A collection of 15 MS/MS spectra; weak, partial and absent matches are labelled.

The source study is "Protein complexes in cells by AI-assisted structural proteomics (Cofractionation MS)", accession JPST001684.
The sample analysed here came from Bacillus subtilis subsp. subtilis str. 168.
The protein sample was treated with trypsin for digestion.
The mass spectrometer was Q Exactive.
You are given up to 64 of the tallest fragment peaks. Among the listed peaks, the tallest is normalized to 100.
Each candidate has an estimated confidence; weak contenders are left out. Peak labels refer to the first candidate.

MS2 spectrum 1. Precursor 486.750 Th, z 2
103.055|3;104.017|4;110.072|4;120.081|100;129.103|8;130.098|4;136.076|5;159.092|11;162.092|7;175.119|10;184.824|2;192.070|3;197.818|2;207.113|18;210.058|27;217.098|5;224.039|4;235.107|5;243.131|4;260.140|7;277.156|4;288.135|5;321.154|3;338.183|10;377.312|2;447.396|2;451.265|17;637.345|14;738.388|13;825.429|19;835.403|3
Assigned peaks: imm F (120.081), imm Y (136.076), imm W (159.092), y1 (175.119), a2 (207.113), b2-18 (217.098), b2 (235.107), internal TW-28 (260.140), internal LY (277.156), internal TW (288.135), y2-17 (321.154), y2 (338.183), y3 (451.265), y4 (637.345), y5 (738.388), y6 (825.429)
Assignment: FSTWLYR
ID confidence: almost certain
Competing matches: none

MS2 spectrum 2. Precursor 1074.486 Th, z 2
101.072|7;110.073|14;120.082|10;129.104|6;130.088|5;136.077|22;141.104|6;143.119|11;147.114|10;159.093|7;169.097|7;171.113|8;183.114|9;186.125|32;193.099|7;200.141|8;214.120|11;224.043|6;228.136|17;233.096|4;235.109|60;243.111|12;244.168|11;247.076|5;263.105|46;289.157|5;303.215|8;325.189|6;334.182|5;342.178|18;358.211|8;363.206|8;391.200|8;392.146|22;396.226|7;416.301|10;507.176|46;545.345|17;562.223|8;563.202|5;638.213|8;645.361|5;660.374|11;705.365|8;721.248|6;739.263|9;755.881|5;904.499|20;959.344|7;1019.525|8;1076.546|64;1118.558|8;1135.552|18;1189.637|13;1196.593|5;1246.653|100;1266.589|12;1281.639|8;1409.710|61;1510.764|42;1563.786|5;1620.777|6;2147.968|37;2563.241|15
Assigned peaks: imm F (120.082), y1-18 (129.104), y1-17 (130.088), imm Y (136.077), internal GL-28 (143.119), y1 (147.114), internal GL (171.113), internal GLG (228.136), internal MT (233.096), a2 (235.109), internal DM (247.076), b2 (263.105), y2 (303.215), internal YGLG (391.200), b3 (392.146), y3 (416.301), b4 (507.176), y4 (545.345), b5 (638.213), y5 (660.374), y12^2 (705.365), b6-18 (721.248), b6 (739.263), y13^2 (755.881), y7 (904.499), b8 (959.344), y8 (1019.525), y9 (1076.546), y10 (1189.637), y11 (1246.653), y12 (1409.710), y13 (1510.764), precursor (2147.968)
Assignment: DFEDMTYGLGDLMDELRK
ID confidence: almost certain
Competing matches: none

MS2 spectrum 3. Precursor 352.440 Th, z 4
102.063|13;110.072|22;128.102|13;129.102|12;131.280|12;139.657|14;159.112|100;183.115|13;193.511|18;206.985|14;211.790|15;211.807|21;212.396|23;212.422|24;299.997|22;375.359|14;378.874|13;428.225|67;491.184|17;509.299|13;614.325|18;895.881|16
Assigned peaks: imm H (110.072), y1-18 (129.102), y4 (428.225), y6 (614.325)
Assignment: NSHIDLLSVSGHK
ID confidence: about even
Competing matches: none

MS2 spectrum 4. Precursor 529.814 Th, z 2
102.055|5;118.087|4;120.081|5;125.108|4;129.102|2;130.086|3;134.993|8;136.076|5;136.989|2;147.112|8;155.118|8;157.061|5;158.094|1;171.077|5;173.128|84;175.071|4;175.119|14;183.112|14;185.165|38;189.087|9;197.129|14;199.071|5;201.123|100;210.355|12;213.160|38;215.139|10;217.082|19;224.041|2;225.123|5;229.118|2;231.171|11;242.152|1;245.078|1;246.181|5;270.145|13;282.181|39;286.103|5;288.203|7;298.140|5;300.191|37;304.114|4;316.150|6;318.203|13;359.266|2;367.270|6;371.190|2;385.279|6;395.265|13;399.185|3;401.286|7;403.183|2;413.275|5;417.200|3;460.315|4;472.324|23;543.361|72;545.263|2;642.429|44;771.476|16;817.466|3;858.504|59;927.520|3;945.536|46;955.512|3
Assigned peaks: imm E (102.055), internal SS-18 (157.061), y1-17 (158.094), a2 (173.128), internal SS (175.071), y1 (175.119), b2-18 (183.112), internal SE-28 (189.087), internal SE-18 (199.071), b2 (201.123), internal SE (217.082), internal EV (229.118), internal VAA (242.152), b3-18 (270.145), internal SSE-18 (286.103), y2 (288.203), internal SEV-18 (298.140), internal SSE (304.114), internal SEV (316.150), internal EVAA (371.190), b4-18 (399.185), y3 (401.286), internal SSEV (403.183), b4 (417.200), y4 (472.324), y5 (543.361), y6 (642.429), y7 (771.476), y8 (858.504), y9-18 (927.520), y9 (945.536)
Assignment: LSSEVAAILR
ID confidence: almost certain
Competing matches: none

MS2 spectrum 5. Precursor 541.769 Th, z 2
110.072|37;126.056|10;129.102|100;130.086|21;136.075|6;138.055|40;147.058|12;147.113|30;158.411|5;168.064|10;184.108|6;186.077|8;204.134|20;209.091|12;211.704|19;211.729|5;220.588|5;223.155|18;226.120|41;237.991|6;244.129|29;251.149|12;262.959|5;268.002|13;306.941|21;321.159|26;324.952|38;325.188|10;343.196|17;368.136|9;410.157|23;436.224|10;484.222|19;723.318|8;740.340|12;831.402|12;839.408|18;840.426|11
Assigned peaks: y1-18 (129.102), y1-17 (130.086), imm Y (136.075), y1 (147.113), b2-18 (226.120), b2 (244.129), y2 (321.159), b3-18 (325.188), b3 (343.196), y3 (484.222), y5-17 (723.318), y5 (740.340), y6 (839.408)
Assignment: DKVQQYC[+71.0371]K
ID confidence: highly likely
Competing matches: none

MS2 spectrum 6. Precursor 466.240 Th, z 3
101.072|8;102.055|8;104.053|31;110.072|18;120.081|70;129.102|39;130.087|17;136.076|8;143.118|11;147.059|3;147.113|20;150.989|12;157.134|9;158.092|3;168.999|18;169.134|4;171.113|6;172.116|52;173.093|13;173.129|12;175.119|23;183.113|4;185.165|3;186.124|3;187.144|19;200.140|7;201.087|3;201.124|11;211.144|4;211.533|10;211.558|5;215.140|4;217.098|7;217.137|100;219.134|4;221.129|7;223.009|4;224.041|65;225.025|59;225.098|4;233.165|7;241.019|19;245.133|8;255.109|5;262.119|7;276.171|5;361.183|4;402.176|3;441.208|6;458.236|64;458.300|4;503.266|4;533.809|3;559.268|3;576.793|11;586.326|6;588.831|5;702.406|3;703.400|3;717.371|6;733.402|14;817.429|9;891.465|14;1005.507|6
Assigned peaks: imm E (102.055), imm M (104.053), imm F (120.081), y1-17 (158.092), y1 (175.119), a2 (217.137), b2 (245.133), internal FN (262.119), internal FK (276.171), y3 (361.183), y4-17 (441.208), y4 (458.236), y9^2 (503.266), y10^2 (576.793), y5 (586.326), y6 (733.402), y7-17 (817.429), y8 (891.465), y9 (1005.507)
Assignment: MIFNGTFKPGER
ID confidence: almost certain
Competing matches: none

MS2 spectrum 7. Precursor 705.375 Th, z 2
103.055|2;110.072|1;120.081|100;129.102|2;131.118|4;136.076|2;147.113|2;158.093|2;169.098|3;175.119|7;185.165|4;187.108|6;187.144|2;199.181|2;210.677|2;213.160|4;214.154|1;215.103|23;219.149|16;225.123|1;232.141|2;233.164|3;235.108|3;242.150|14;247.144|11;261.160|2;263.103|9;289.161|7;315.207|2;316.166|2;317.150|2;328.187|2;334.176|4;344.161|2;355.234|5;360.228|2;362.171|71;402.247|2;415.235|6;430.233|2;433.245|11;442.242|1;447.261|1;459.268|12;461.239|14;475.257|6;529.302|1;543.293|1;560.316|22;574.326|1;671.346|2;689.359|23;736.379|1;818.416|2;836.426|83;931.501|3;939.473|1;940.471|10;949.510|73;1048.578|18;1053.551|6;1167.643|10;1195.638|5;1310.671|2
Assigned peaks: imm F (120.081), y1-17 (158.093), y1 (175.119), internal VI-28 (185.165), a2 (187.108), internal VI (213.160), b2 (215.103), internal FV-28 (219.149), y2 (232.141), internal IF-28 (233.164), internal DF-28 (235.108), internal FV (247.144), internal IF (261.160), internal DF (263.103), y3 (289.161), a3 (334.176), b3-18 (344.161), internal FVI (360.228), b3 (362.171), y4 (402.247), a4 (433.245), y5-17 (442.242), y5 (459.268), b4 (461.239), y9^2 (475.257), y6-17 (543.293), y6 (560.316), b5 (574.326), y7-18 (671.346), y7 (689.359), y8-18 (818.416), y8 (836.426), y9-18 (931.501), y9 (949.510), y10 (1048.578), y11 (1195.638), y12 (1310.671)
Assignment: VDFVIFETGLGGR
ID confidence: almost certain
Competing matches: none

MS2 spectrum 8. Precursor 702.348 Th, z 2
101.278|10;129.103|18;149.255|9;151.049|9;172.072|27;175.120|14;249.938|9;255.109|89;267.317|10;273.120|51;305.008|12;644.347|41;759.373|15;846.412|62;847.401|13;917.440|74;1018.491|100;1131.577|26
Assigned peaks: b2 (172.072), y1 (175.120), b3-18 (255.109), b3 (273.120), y6 (644.347), y7 (759.373), y8 (846.412), y9 (917.440), y10 (1018.491), y11 (1131.577)
Assignment: NGTLTASDGNAVQR
ID confidence: almost certain
Competing matches: none

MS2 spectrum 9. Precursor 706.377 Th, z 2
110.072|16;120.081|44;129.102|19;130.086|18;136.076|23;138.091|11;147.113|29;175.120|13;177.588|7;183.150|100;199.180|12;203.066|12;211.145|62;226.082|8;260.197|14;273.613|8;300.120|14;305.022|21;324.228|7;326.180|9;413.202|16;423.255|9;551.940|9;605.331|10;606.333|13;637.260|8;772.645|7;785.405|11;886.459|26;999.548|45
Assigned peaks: y1-18 (129.102), y1-17 (130.086), imm Y (136.076), y1 (147.113), b2 (203.066), y2 (260.197), b3 (300.120), internal PLL (324.228), b4 (413.202), y3 (423.255), y5-17 (605.331), y6 (785.405), y7 (886.459), y8 (999.548)
Assignment: SDPLLTYQAYLK
ID confidence: almost certain
Competing matches: none

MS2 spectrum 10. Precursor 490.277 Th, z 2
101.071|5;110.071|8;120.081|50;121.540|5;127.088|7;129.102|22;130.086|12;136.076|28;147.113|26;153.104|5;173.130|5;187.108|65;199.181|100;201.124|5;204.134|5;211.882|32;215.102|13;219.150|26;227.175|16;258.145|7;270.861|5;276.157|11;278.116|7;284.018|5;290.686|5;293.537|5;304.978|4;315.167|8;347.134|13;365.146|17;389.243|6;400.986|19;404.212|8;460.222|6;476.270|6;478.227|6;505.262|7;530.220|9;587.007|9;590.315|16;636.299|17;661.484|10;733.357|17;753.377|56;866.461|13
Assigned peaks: y1-18 (129.102), y1-17 (130.086), imm Y (136.076), y1 (147.113), internal SI-28 (173.130), a2 (199.181), internal SI (201.124), b2 (227.175), y2-18 (258.145), y2 (276.157), internal YN (278.116), internal NSI (315.167), internal YNS-18 (347.134), internal YNS (365.146), y3 (389.243), y4 (476.270), internal LYNS (478.227), y5 (590.315), y6 (753.377), y7 (866.461)
Assignment: LLYNSIEK
ID confidence: almost certain
Competing matches: none

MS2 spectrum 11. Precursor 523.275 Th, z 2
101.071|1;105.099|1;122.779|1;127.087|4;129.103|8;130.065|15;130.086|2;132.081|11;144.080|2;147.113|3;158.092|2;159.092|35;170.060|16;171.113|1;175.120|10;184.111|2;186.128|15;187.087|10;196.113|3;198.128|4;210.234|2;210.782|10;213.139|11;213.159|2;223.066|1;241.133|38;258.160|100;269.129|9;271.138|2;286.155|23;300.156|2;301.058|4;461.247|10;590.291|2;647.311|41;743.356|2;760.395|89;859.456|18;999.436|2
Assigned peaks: imm Q (101.071), y1-17 (158.092), imm W (159.092), internal LG (171.113), y1 (175.120), internal VL (213.159), a2 (258.160), b2 (286.155), internal LGE (300.156), y4 (461.247), y5 (590.291), y6 (647.311), y7 (760.395), y8 (859.456)
Assignment: WVLGEQSAR
ID confidence: almost certain
Competing matches: none

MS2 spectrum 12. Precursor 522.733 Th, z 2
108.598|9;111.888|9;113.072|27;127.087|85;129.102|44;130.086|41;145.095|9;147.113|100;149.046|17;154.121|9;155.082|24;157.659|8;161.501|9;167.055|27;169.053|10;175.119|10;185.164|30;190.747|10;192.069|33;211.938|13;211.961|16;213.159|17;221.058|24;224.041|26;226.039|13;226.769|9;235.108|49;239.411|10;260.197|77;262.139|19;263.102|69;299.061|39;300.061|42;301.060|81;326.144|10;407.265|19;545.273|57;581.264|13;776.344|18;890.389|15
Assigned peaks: a2 (127.087), y1-18 (129.102), y1-17 (130.086), y1 (147.113), b2 (155.082), y2 (262.139), b4 (326.144), y4 (545.273), y6 (776.344), y7 (890.389)
Assignment: GPNGC[+71.0371]PWDK
ID confidence: highly likely
Competing matches: none

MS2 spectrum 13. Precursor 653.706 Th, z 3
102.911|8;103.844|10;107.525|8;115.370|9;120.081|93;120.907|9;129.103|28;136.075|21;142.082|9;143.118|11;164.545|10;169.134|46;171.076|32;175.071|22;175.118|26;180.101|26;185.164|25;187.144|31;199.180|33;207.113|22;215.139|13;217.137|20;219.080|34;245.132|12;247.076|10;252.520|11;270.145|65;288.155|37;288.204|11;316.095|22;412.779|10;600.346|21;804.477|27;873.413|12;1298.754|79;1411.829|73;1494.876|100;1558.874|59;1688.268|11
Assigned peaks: b2 (175.071), y1 (175.118), b3-18 (270.145), b3 (288.155), y2 (288.204), y11^2 (600.346), y12 (1298.754), y13 (1411.829), y14-64 (1494.876), y14 (1558.874)
Assignment: SSLIM[Oxidation]LVSALAGRENILR
ID confidence: highly likely
Competing matches: none

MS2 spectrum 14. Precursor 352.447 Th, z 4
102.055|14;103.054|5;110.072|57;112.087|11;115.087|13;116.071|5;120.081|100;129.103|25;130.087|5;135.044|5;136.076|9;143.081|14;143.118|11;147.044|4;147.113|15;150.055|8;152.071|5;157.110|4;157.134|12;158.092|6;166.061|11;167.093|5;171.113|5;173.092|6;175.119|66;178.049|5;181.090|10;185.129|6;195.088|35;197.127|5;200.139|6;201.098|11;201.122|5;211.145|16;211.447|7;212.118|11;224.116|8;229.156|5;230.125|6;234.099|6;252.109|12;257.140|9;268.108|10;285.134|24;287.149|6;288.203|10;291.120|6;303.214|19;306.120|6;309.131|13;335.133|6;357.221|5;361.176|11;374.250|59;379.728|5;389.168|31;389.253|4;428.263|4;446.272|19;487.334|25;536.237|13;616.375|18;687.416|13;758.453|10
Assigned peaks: imm E (102.055), imm H (110.072), imm R-17 (112.087), internal AA-28 (115.087), imm F (120.081), internal AA (143.081), y1-18 (157.110), internal IA-28 (157.134), y1-17 (158.092), internal HG-28 (167.093), y1 (175.119), internal IA (185.129), internal HG (195.088), internal AK (200.139), internal HGG (252.109), a2 (257.140), b2 (285.134), y2 (303.214), y3-17 (357.221), y3 (374.250), y7^2 (379.728), internal HGGH (389.168), y4 (487.334), b5 (536.237), y5 (616.375), y6 (687.416), y7 (758.453)
Assignment: FHGGHIAAEIAKR
ID confidence: almost certain
Competing matches: none

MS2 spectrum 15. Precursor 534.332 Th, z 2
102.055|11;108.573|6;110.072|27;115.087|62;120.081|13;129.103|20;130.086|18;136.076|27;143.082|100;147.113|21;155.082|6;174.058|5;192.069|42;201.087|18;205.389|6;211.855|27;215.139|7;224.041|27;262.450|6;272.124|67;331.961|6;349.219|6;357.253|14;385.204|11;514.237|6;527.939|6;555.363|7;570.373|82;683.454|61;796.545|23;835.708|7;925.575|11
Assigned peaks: imm E (102.055), a2 (115.087), y1-18 (129.103), y1-17 (130.086), b2 (143.082), y1 (147.113), internal AE (201.087), b3 (272.124), y3 (357.253), b4 (385.204), y5 (570.373), y6 (683.454), y7 (796.545), y8 (925.575)
Assignment: AAELLGRPLK
ID confidence: almost certain
Competing matches: none